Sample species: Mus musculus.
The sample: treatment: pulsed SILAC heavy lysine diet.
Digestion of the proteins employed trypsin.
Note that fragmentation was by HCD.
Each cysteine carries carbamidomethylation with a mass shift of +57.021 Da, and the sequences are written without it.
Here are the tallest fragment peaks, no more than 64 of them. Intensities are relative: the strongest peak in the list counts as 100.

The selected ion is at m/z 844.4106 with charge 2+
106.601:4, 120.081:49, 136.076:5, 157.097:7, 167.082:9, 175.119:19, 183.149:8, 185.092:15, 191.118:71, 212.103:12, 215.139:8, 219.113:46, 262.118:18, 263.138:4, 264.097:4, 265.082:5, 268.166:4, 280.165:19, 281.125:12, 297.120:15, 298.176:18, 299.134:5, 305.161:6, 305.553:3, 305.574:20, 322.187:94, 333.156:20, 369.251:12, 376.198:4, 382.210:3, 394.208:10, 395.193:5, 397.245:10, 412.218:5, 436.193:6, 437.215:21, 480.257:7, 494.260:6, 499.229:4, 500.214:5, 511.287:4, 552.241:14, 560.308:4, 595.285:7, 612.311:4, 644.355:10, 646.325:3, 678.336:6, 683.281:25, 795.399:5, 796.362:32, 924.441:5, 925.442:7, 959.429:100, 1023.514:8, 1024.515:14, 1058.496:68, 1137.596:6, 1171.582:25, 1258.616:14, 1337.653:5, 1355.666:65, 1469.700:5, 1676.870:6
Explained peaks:
175.119  y1 +R
322.187  y2 +F
437.215  y3 +D
552.241  y4 +D
683.281  y5 +M
796.362  y6 +L
959.429  y7 +Y
1058.496  y8 +V
1171.582  y9 +L
1258.616  y10 +S
1355.666  y11 +P
678.336  y11++
1469.700  y12 +N
219.113  b2 +AF
333.156  b3 +N
1337.653  y11-H2O
499.229  b5-H2O
500.214  b5-NH3
612.311  b6-H2O
191.118  a2
305.161  a3
157.097  PS-CO internal
167.082  PS-H2O internal
185.092  PS internal
212.103  NP internal
262.118  FN internal
263.138  VY internal
280.165  PSL-H2O internal
281.125  NPS-H2O internal
298.176  PSL internal
299.134  NPS internal
397.245  PSLV internal
412.218  NPSL internal
560.308  PSLVY internal
120.081  F immonium
136.076  Y immonium
Peptide candidates:
- AFNPSLVYLMDDFR, 0.99
PTMs: none; Chemical formula: C78H114N18O22S; Explained intensity: 81%; Bonds covered: 12 of 13; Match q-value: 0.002; Species: Mus musculus; Specificity: one end was not made by the enzyme; Order not fixed by the main ion series: A1-F2